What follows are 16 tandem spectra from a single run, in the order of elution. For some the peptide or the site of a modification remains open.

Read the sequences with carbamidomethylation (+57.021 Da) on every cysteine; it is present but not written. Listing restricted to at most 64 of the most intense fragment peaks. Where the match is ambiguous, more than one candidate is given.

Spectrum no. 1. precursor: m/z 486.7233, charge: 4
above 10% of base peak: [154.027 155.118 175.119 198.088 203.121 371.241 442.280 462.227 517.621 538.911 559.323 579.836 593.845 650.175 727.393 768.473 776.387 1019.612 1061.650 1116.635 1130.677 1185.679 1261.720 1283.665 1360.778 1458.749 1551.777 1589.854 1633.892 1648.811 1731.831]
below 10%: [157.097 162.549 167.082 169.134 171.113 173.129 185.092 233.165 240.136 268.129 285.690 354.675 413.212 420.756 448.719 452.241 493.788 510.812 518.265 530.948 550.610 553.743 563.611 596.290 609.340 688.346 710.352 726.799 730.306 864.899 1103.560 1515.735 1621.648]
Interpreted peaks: y1 at 175.119; y3 at 371.241; y4 at 442.280; y5^2 at 285.690; y7 at 768.473; y14 at 1551.777; y14^2 at 776.387; y15 at 1648.811; y12-H2O^2 at 688.346; y14-H3PO4^2 at 727.393; b3-H3PO4 at 198.088; precursor-H3PO4^4 at 462.227
Peptide call: GGT[Phospho]PSASTRNS[Phospho]PTKAPVR, probability 40%; alternatively GGTPSAS[Phospho]TRNS[Phospho]PTKAPVR, probability 15%; alternatively GGT[Phospho]PSAS[Phospho]TRNSPTKAPVR, probability 15%; alternatively GGT[Phospho]PS[Phospho]ASTRNSPTKAPVR, probability 5%
Localization is not certain.

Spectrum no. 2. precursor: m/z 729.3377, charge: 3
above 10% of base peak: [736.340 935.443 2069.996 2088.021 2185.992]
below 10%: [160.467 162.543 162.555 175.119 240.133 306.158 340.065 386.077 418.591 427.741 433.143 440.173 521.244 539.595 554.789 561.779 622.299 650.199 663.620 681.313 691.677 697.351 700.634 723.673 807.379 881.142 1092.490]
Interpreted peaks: y1 at 175.119; y2 at 306.158; y4 at 521.244; y5 at 622.299; y6 at 736.340; y7 at 807.379; y8 at 935.443; b8^2 at 427.741; b10^2 at 561.779; b12-H2O^2 at 681.313; precursor-NH3^3 at 723.673; precursor at 2185.992
Peptide call: AAQALRKDS[Phospho]TEQANTQSMR, probability 65%; alternatively AAQALRKDST[Phospho]EQANTQSMR, probability 30%
Localization is not certain.

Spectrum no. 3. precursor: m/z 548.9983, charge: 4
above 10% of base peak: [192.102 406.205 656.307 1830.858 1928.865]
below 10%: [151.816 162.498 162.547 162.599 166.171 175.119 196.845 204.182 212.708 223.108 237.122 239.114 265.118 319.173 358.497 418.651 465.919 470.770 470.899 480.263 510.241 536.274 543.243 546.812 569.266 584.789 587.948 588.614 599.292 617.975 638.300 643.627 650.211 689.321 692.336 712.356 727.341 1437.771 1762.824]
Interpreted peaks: y1 at 175.119; y3 at 319.173; y7 at 689.321; y17 at 1928.865; y17^3 at 643.627; b2 at 265.118; b6 at 692.336; a2 at 237.122
Peptide call: YTPSRSPQTYS[Phospho]RPGSESGR, probability 30%; alternatively YTPSRSPQTY[Phospho]SRPGSESGR, probability 25%; alternatively YTPSRSPQT[Phospho]YSRPGSESGR, probability 25%; alternatively YTPSRS[Phospho]PQTYSRPGSESGR, probability 5%
Localization is not certain.

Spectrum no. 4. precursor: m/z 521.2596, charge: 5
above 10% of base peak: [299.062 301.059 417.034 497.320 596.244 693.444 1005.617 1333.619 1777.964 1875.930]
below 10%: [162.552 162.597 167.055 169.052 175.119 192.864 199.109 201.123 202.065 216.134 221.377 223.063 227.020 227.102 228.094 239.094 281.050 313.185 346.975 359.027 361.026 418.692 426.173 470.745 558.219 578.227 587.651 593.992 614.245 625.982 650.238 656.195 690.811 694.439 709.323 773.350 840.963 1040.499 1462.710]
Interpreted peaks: y1 at 175.119; y4 at 497.320; y6 at 693.444; y9 at 1005.617; y16 at 1875.930; y16^3 at 625.982; b5 at 426.173; b7 at 614.245; y15-H3PO4^2 at 840.963; y16-H3PO4 at 1777.964; b7-H2O at 596.244; b8-H2O at 709.323; PE-CO internal at 199.109; SK internal at 216.134; PE internal at 227.102; KPS internal at 313.185
Peptide call: SGHGSSTLPESFDS[Phospho]KPSKPVPKPR, probability 55%; alternatively SGHGSSTLPES[Phospho]FDSKPSKPVPKPR, probability 35%
Localization is not certain.

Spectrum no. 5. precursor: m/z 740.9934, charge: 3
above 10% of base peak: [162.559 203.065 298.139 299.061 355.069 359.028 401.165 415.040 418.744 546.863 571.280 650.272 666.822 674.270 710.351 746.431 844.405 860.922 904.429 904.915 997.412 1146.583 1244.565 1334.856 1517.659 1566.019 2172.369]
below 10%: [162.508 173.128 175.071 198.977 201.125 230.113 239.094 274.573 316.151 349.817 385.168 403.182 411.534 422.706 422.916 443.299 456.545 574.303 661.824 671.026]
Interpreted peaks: y4 at 443.299; y7 at 844.405; y7^2 at 422.706; y11 at 1244.565; y14 at 1517.659; b2 at 203.065; b3 at 316.151; b4 at 403.182; y2-NH3 at 201.125; y7-H3PO4 at 746.431; y11-H3PO4 at 1146.583; y14-H3PO4^2 at 710.351; y18-H3PO4^2 at 904.429; b3-H2O at 298.139; b4-H2O at 385.168; a2 at 175.071; PSTD internal at 401.165
Peptide call: DSLSDSVSGEPSTDPHS[Phospho]PKAK, probability 90%

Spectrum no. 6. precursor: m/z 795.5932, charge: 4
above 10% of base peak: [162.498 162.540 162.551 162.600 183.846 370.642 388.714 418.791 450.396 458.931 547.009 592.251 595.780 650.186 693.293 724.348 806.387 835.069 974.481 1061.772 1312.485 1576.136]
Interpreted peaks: y6 at 592.251; y7 at 693.293; y8 at 806.387; y10 at 974.481
Peptide call: T[Phospho]KEYISNDAAQSDDDEKSQPALTDTDGGK, probability 25%; alternatively TKEY[Phospho]ISNDAAQSDDDEKSQPALTDTDGGK, probability 15%; alternatively TKEYIS[Phospho]NDAAQSDDDEKSQPALTDTDGGK, probability 10%
Localization is not certain.

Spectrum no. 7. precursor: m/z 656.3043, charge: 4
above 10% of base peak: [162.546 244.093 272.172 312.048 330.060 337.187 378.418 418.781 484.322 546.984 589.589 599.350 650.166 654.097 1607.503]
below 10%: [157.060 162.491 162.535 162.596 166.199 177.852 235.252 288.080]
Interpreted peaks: y2 at 272.172; y4 at 484.322; y5 at 599.350; b15^3 at 589.589; GAD internal at 244.093
Peptide call: S[Phospho]THAPTRRDSTPYTDEGADLVPR, probability 20%; alternatively STHAPTRRDST[Phospho]PYTDEGADLVPR, probability 15%; alternatively STHAPTRRDS[Phospho]TPYTDEGADLVPR, probability 5%; alternatively ST[Phospho]HAPTRRDSTPYTDEGADLVPR, probability 5%
Localization is not certain.

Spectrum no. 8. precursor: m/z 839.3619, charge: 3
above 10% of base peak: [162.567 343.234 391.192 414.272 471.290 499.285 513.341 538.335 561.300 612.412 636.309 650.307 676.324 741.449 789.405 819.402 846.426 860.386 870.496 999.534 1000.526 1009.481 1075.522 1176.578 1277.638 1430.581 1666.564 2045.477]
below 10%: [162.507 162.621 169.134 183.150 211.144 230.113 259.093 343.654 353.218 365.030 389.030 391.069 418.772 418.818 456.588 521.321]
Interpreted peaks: y3 at 343.234; y4 at 414.272; y5 at 513.341; y6 at 612.412; y7 at 741.449; y8 at 870.496; y9 at 999.534; b5 at 636.309; b5-H3PO4 at 538.335
Peptide call: KLS[Phospho]VQPS[Phospho]DEDEEEEEVVAPVK, probability 90%

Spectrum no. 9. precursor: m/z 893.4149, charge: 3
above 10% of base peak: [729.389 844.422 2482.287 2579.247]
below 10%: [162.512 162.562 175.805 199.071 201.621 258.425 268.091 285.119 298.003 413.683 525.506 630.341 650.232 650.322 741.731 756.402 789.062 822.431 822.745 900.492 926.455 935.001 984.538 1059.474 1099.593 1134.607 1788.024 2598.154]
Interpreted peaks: y6 at 729.389; y7 at 844.422; y11^2 at 630.341; y16^2 at 900.492; y17-H3PO4^2 at 935.001; y18-H3PO4^2 at 984.538; y20-H3PO4^2 at 1099.593; b2-NH3 at 199.071; b3-H3PO4 at 285.119; b17-H3PO4^2 at 926.455
Peptide call: SQS[Phospho]TEVS[Phospho]IKGLEVSTKDPSLQER, probability 65%; alternatively S[Phospho]QSTEVS[Phospho]IKGLEVSTKDPSLQER, probability 15%; alternatively SQS[Phospho]TEVSIKGLEVS[Phospho]TKDPSLQER, probability 5%
Localization is not certain.

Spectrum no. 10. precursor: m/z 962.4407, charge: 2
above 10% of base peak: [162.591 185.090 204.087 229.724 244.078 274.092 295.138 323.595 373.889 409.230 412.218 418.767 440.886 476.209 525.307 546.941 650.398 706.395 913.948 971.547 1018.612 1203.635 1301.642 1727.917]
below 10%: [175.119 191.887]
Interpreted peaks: y1 at 175.119; y3 at 409.230; y6 at 706.395; b2 at 185.090; b4 at 412.218; b5 at 525.307; y9-H3PO4 at 971.547; b3-H2O at 295.138
Peptide call: SPQVLYS[Phospho]PVS[Phospho]PLSPHR, probability 80%; alternatively SPQVLY[Phospho]SPVS[Phospho]PLSPHR, probability 10%
Localization is not certain.

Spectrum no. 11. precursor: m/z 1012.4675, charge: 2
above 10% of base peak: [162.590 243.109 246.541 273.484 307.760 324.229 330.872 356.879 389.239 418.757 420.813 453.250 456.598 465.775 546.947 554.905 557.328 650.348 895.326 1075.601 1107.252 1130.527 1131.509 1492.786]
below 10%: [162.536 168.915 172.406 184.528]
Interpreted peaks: y3 at 389.239; y5 at 557.328; b2 at 243.109; b4 at 453.250; y10-H3PO4 at 1130.527; b6-NH3 at 650.348; PLI internal at 324.229
Peptide call: NQPLITEPS[Phospho]YEDPALEK, probability 90%

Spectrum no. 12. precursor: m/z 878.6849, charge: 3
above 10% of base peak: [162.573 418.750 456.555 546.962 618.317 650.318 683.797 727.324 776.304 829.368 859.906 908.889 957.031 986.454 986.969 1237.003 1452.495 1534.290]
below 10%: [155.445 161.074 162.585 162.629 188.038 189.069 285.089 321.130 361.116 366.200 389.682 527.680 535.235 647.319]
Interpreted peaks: y6 at 618.317; y10^2 at 535.235; y14^2 at 776.304; b2 at 189.069; y13-H3PO4^2 at 683.797; y14-H3PO4^2 at 727.324; y17-H3PO4^2 at 908.889; a2 at 161.074
Peptide call: GMYDGPVSEFSPMS[Phospho]RGGT[Phospho]PSASTR, probability 70%; alternatively GMYDGPVSEFS[Phospho]PMSRGGT[Phospho]PSASTR, probability 10%
Localization is not certain.

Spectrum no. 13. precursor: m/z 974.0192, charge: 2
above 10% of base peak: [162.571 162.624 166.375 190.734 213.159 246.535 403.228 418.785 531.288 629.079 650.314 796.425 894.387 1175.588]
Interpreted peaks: y3 at 403.228; y4 at 531.288; b2 at 213.159; y7-H3PO4 at 796.425
Peptide call: VLISVATQQIS[Phospho]PVQIDR, probability 90%

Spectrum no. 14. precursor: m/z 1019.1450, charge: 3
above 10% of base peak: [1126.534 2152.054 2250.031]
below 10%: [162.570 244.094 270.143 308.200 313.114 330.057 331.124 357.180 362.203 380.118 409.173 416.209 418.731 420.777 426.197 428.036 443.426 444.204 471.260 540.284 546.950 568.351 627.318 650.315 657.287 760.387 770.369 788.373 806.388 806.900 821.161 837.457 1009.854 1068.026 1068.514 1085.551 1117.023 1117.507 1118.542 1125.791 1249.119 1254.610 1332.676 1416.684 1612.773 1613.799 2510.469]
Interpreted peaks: y3 at 362.203; y5 at 627.318; y7 at 837.457; y12 at 1416.684; y14 at 1612.773; y14^2 at 806.900; y19 at 2250.031; b9 at 806.388; y19-H3PO4 at 2152.054; y19-NH3^2 at 1117.023; b3-H2O at 244.094; b4-H2O at 331.124; b5-H2O at 444.204; b9-H2O at 788.373; PPLY internal at 471.260
Peptide call: SSSSLSSGLPPLYS[Phospho]PVNFCGTPLHQSQK, probability 55%

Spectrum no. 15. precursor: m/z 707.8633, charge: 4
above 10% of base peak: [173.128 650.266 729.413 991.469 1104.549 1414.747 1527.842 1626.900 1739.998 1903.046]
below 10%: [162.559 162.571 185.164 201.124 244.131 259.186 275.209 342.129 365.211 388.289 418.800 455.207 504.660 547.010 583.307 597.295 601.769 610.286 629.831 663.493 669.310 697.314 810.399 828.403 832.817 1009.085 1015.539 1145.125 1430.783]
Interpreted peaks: y2 at 275.209; y3 at 388.289; y6 at 729.413; y6^2 at 365.211; y9 at 1015.539; y11^2 at 629.831; y13 at 1414.747; y14 at 1527.842; y15 at 1626.900; y16 at 1739.998; y17 at 1903.046; y21^2 at 1145.125; b2 at 201.124; b9-H3PO4 at 828.403; b10-H3PO4 at 991.469; b11-H3PO4 at 1104.549; a2 at 173.128; DK internal at 244.131; PED internal at 342.129; PEDIK internal at 583.307
Peptide call: SLS[Phospho]TAGESLYLVLGVDKNTAPEDIKK, probability 55%; alternatively SLST[Phospho]AGESLYLVLGVDKNTAPEDIKK, probability 15%; alternatively SLSTAGES[Phospho]LYLVLGVDKNTAPEDIKK, probability 10%; alternatively S[Phospho]LSTAGESLYLVLGVDKNTAPEDIKK, probability 5%
Localization is not certain.

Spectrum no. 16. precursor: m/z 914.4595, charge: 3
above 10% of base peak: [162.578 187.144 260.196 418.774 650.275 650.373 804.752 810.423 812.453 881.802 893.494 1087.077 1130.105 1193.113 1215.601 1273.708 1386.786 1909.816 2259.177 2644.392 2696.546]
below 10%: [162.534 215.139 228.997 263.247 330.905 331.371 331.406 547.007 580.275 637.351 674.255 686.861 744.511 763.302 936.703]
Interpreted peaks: y2 at 260.196; y12 at 1273.708; y12^2 at 637.351; y13 at 1386.786; y16^2 at 893.494; y21 at 2259.177; y21^2 at 1130.105; b2 at 215.139; a2 at 187.144; precursor-H3PO4^3 at 881.802
Peptide call: TLS[Phospho]TSGESLYHVLGVDKLATVDDIK, probability 45%; alternatively TLST[Phospho]SGESLYHVLGVDKLATVDDIK, probability 25%; alternatively TLSTS[Phospho]GESLYHVLGVDKLATVDDIK, probability 5%
Localization is not certain.

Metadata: This sample is of Carassius carassius origin. The sample: material: brain; extract: phosphopeptides (TiO2 enrichment). The protease used was trypsin. MS used: Q Exactive.